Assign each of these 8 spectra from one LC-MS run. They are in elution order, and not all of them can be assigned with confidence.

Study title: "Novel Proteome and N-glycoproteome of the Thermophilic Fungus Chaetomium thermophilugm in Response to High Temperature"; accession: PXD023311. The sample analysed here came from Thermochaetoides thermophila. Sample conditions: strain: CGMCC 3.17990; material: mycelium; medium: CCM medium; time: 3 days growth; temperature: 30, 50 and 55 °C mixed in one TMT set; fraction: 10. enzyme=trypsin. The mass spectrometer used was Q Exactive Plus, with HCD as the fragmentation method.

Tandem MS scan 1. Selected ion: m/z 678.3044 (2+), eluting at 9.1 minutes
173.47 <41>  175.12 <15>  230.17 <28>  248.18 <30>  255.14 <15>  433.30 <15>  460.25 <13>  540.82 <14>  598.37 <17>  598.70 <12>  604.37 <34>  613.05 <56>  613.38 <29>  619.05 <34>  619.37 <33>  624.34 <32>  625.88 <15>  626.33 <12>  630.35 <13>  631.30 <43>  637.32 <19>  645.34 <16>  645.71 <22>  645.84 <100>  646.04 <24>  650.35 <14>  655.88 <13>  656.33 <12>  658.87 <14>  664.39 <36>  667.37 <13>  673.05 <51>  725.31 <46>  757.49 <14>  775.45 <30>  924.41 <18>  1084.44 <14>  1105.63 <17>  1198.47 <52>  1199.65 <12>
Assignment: [TMT6plex]-GYC[Carbamidomethyl]DAQC[Carbamidomethyl]PR
Posterior probability: 75%
Precursor neutral mass: 1354.594 Da
Peak assignments:
y(1)	175.12
y(5)	631.30
b(4)	725.31
b(6)	924.41
b(7)	1084.44
y(2)-NH3	255.14
whole tag	230.17

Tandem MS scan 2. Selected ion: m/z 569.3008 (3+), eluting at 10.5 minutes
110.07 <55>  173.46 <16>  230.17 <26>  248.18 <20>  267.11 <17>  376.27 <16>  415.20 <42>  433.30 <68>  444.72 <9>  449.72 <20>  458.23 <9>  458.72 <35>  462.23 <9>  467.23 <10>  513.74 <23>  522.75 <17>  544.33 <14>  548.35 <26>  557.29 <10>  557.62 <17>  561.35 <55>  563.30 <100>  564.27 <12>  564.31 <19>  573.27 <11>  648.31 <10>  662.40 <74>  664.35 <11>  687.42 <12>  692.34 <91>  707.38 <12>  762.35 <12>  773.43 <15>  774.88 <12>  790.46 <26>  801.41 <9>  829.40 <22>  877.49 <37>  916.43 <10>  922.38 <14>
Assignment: [TMT6plex]-FAN[Deamidated]EHSQTQGK[TMT6plex]
Posterior probability: 95%
Mods: a TMT 6/10/11-plex tag on the N-terminus, deamidation on N3 and a TMT 6/10/11-plex tag on K11 | Formula: C68[13C]8H118N18[15N]2O24 | Calculated monoisotopic mass: 1704.8837 Da | Cleavages seen: 8 of 10 | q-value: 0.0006 | Protein: hydroxyacylglutathione hydrolase (CTHT_0066070, G0SGE8) | Precursor neutral mass: 1704.881 Da
Peak assignments:
y(1)	376.27
y(2)	433.30
y(3)	561.35
y(4)	662.40
y(5)	790.46
y(6)	877.49
b(3)	563.30
b(4)	692.34
b(5)	829.40
b(5)²⁺	415.20
b(6)	916.43
b(6)²⁺	458.72
b(7)²⁺	522.75
b(8)²⁺	573.27
y(3)-NH3	544.33
y(5)-NH3	773.43
b(6)-H2O²⁺	449.72
b(7)-H2O²⁺	513.74
b(8)-H2O²⁺	564.27
a(4)	664.35
a(5)	801.41
internal EH	267.11
imm. H	110.07
whole tag	230.17

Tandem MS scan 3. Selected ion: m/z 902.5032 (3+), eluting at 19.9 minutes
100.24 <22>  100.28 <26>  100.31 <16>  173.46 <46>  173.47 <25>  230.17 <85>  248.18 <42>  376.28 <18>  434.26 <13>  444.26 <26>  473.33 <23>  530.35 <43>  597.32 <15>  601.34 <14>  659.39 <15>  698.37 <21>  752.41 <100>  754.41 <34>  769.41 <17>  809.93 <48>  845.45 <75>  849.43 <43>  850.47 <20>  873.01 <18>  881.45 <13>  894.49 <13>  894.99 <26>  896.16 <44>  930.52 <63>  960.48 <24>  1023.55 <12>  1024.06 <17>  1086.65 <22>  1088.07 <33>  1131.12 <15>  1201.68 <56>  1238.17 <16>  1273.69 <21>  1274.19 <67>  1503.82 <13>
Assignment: [TMT6plex]-VDK[TMT6plex]GLDDWK[TMT6plex]DGEEGPK[TMT6plex] as its M+1 isotope
Posterior probability: 99%
Mods: a TMT 6/10/11-plex tag on the N-terminus, a TMT 6/10/11-plex tag on K3, a TMT 6/10/11-plex tag on K9 and a TMT 6/10/11-plex tag on K16 | Formula: C109[13C]16H198N24[15N]4O37 | Calculated monoisotopic mass: 2703.4891 Da | Cleavages seen: 9 of 15 | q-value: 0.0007 | Protein: glutamate--tRNA ligase (CTHT_0024950, G0S5P0) | Precursor neutral mass: 2704.488 Da (M+1 peak)
Peak assignments:
y(1)	376.28
y(2)	473.33
y(3)	530.35
y(4)	659.39
y(6)	845.45
y(7)	960.48
y(9)	1503.82
y(9)²⁺	752.41
y(10)²⁺	809.93
y(14)²⁺	1131.12
y(14)³⁺	754.41
b(2)	444.26
b(6)	1086.65
b(7)	1201.68
b(7)²⁺	601.34
b(9)²⁺	873.01
b(10)²⁺	930.52
b(12)²⁺	1023.55
b(13)²⁺	1088.07
precursor-H2O³⁺	896.16
whole tag	230.17
b(12)²⁺ iso1	1024.06

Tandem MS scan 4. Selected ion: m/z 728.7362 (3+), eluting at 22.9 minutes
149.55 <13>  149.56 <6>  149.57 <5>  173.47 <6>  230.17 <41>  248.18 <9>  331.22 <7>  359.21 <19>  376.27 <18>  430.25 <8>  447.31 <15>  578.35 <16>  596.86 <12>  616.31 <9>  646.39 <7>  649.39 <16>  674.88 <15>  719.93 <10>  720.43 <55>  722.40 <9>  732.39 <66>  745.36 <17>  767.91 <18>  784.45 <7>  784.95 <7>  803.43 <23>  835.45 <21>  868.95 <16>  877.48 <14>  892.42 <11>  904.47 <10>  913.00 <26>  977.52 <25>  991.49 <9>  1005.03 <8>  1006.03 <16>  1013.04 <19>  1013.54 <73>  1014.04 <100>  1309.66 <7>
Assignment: [TMT6plex]-EAGEEFVK[TMT6plex]DAAMAK[TMT6plex] as its M+1 isotope
Posterior probability: 99%
Mods: a TMT 6/10/11-plex tag on the N-terminus, a TMT 6/10/11-plex tag on K8 and a TMT 6/10/11-plex tag on K14 | Formula: C88[13C]12H162N19[15N]3O29S | Calculated monoisotopic mass: 2182.1912 Da | Cleavages seen: 12 of 13 | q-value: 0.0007 | Protein: Short/branched chain specific acyl-CoA dehydrogenase, mitochondrial (CTHT_0037110, G0S7P9) | Precursor neutral mass: 2183.187 Da (M+1 peak)
Peak assignments:
y(1)	376.27
y(2)	447.31
y(3)	578.35
y(4)	649.39
y(5)	720.43
y(6)	835.45
y(7)²⁺	596.86
y(8)²⁺	646.39
y(9)²⁺	719.93
y(10)²⁺	784.45
y(12)²⁺	877.48
y(13)²⁺	913.00
b(1)	359.21
b(2)	430.25
b(4)	616.31
b(5)	745.36
b(6)	892.42
b(7)	991.49
b(8)²⁺	674.88
b(9)²⁺	732.39
b(10)²⁺	767.91
b(11)²⁺	803.43
b(12)²⁺	868.95
b(13)²⁺	904.47
a(1)	331.22
precursor-H2O³⁺	722.40
whole tag	230.17
y(10)²⁺ iso1	784.95

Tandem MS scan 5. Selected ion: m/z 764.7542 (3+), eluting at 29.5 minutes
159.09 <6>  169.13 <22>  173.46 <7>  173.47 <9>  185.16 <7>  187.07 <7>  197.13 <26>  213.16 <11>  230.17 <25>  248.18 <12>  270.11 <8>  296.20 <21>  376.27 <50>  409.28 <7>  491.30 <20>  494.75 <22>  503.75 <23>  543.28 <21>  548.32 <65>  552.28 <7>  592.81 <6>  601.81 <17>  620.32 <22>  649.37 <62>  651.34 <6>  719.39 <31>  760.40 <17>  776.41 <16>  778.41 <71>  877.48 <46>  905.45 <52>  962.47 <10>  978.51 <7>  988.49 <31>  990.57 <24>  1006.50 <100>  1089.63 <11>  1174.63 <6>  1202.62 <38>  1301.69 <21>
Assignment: [TMT6plex]-GFGEVGETPVVLVETGDK[TMT6plex] as its M+1 isotope
Posterior probability: 99%
Mods: a TMT 6/10/11-plex tag on the N-terminus and a TMT 6/10/11-plex tag on K18 | Formula: C97[13C]8H169N21[15N]2O33 | Calculated monoisotopic mass: 2290.2462 Da | Cleavages seen: 13 of 17 | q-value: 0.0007 | Protein: Mediator of RNA polymerase II transcription subunit 9 (MED9, G0S292) | Precursor neutral mass: 2291.241 Da (M+1 peak)
Peak assignments:
y(1)	376.27
y(2)	491.30
y(3)	548.32
y(4)	649.37
y(5)	778.41
y(6)	877.48
y(7)	990.57
y(8)	1089.63
b(4)	620.32
b(5)	719.39
b(6)	776.41
b(7)	905.45
b(8)	1006.50
b(10)	1202.62
b(11)	1301.69
y(5)-H2O	760.40
b(8)-H2O	988.49
a(8)	978.51
a(10)	1174.63
internal PV-CO	169.13
internal VL-CO	185.16
internal GE	187.07
internal PV	197.13
internal VL	213.16
internal PVV	296.20
internal PVVL	409.28
whole tag	230.17

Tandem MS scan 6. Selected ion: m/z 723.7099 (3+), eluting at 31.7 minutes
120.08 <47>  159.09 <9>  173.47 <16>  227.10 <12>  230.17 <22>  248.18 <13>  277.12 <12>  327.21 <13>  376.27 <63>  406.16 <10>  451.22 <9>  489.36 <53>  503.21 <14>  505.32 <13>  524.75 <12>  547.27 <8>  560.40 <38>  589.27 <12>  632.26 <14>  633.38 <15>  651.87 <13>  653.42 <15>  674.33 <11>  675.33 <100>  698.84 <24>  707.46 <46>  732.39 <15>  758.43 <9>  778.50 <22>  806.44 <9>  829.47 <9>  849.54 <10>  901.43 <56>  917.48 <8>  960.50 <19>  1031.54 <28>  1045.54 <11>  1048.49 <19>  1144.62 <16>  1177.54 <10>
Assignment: [TMT6plex]-QWMIEAGFEDVQEK[TMT6plex] as its M+1 isotope
Posterior probability: 60%
Precursor neutral mass: 2168.108 Da (M+1 peak)
Peak assignments:
y(1)	376.27
y(2)	505.32
y(3)	633.38
b(5)	917.48
b(7)	1045.54
y(5)-H2O	829.47
imm. F	120.08
imm. W	159.09
whole tag	230.17

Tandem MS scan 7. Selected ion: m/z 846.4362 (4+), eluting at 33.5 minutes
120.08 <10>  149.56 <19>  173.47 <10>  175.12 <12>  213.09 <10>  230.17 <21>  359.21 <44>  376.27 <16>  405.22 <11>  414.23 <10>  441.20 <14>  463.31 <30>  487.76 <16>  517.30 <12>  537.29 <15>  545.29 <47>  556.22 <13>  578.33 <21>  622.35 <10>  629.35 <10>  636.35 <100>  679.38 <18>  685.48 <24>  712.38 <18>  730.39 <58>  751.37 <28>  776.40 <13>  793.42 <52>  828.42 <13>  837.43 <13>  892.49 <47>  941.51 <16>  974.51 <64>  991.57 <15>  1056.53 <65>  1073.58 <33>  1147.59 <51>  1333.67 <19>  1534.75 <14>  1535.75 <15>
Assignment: [TMT6plex]-VEGNTPFVLGAVDPDIDDC[Carbamidomethyl]FVVNTDSK[TMT6plex] as its M+1 isotope
Posterior probability: 90%
Mods: a TMT 6/10/11-plex tag on the N-terminus, carbamidomethylation on C19 and a TMT 6/10/11-plex tag on K27 | Formula: C143[13C]8H235N33[15N]2O50S | Calculated monoisotopic mass: 3380.6852 Da | Cleavages seen: 11 of 26 | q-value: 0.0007 | Protein: Putative carbohydrate binding protein (CTHT_0019080, G0S2Z5) | Precursor neutral mass: 3381.716 Da (M+1 peak)
Peak assignments:
y(1)	376.27
y(2)	463.31
y(3)	578.33
y(4)	679.38
y(5)	793.42
y(6)	892.49
y(7)	991.57
b(4)	629.35
b(5)	730.39
b(7)	974.51
b(8)	1073.58
y(5)-NH3	776.40
b(5)-H2O	712.38
internal DPDI	441.20
internal PDIDD	556.22
imm. F	120.08
whole tag	230.17

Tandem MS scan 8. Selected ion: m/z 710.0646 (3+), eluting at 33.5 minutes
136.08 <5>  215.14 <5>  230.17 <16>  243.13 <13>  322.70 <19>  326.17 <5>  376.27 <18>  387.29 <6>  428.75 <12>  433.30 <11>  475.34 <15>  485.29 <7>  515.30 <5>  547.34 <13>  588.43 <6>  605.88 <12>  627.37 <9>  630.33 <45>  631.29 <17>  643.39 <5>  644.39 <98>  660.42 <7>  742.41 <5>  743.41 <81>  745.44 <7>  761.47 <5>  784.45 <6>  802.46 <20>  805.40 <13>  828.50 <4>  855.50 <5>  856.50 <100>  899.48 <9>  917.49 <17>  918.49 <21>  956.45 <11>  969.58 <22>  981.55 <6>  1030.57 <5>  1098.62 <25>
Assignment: not identified
Precursor neutral mass: 2127.172 Da